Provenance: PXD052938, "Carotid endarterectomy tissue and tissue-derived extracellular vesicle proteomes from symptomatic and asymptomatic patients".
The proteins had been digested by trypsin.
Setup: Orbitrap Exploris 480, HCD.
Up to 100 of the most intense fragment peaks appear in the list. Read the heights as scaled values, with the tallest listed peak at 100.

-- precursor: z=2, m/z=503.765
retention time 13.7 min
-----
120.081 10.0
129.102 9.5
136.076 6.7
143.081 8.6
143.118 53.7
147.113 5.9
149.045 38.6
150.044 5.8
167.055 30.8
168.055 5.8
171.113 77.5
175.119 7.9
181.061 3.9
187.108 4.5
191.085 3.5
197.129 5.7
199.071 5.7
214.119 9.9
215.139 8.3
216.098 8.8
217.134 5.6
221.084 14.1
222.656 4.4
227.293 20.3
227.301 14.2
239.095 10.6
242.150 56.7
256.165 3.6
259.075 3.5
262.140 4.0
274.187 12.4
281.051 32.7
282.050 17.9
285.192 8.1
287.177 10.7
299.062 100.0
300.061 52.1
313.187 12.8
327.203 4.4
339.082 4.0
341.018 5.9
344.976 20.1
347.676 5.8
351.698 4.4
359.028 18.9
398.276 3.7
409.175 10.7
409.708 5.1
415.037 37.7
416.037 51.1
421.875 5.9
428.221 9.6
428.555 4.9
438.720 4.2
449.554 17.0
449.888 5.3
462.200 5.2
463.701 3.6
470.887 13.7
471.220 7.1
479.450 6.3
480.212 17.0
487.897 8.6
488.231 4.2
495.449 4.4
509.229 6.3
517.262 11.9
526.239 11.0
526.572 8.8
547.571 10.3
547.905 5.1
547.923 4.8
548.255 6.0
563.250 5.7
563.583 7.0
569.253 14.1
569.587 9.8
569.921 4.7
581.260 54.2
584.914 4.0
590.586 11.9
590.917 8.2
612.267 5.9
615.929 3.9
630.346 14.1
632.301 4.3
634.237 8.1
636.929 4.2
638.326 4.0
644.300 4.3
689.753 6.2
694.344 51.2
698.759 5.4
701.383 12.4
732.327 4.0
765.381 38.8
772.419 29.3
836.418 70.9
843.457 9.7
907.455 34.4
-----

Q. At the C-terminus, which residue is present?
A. Lysine, symbol K.

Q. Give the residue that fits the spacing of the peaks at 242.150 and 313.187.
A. The match is alanine (A): gap 71.037, residue mass 71.037.

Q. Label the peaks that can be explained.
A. [(129.102, "y1-H2O"), (143.118, "a2"), (147.113, "y1"), (171.113, "b2"), (214.119, "internal AAA"), (242.150, "b3"), (256.165, "internal AAL"), (262.140, "y2"), (285.192, "a4"), (313.187, "b4"), (327.203, "internal AAAL"), (347.676, "y6 2+"), (409.175, "y3"), (409.708, "y8-H2O 2+"), (462.200, "y4-H2O"), (480.212, "y4"), (517.262, "y5-CH4SO"), (563.250, "y5-H2O"), (581.260, "y5"), (630.346, "y6-CH4SO"), (694.344, "y6"), (701.383, "y7-CH4SO"), (765.381, "y7"), (772.419, "y8-CH4SO"), (836.418, "y8"), (843.457, "y9-CH4SO"), (907.455, "y9")]

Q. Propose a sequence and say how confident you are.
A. VAAALTAM(+15.99)DK
Confidence in the match: 0.99
Not ruled out: none close